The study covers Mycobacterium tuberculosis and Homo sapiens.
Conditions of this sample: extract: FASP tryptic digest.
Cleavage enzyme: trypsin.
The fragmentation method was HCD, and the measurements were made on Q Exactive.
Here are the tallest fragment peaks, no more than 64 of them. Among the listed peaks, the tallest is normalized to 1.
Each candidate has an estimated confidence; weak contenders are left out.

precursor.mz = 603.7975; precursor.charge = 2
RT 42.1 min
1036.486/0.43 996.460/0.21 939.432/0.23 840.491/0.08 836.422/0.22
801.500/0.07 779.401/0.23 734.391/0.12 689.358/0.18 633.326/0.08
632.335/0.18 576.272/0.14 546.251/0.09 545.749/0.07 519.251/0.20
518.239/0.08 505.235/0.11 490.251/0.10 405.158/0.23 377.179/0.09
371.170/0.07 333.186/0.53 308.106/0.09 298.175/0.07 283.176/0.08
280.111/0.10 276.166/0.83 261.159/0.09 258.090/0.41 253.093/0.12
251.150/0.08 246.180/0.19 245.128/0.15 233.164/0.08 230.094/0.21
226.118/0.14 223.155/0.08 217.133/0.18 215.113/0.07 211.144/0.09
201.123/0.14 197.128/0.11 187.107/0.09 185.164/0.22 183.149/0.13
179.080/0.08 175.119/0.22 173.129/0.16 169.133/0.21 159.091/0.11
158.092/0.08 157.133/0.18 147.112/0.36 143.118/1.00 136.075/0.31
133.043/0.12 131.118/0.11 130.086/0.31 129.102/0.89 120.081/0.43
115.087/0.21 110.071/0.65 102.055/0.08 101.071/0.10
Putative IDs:
* IPC[Carbamidomethyl]FLAGD[Carbamidomethyl]TR 65%
* [Carbamidomethyl]-IPC[Carbamidomethyl]FLAGDTR 5%
The doubt is over which residue is modified.
Ion assignments (first sequence):
mz,ion
175.12,y1
276.17,y2
505.24,y4
576.27,y5
689.36,y6
836.42,y7
996.46,y8
211.14,b2
371.17,b3
518.24,b4
158.09,y1-NH3
183.15,a2
490.25,a4
405.16,internal PC[Carbamidomethyl]F
120.08,imm(F)
133.04,imm(C(cam))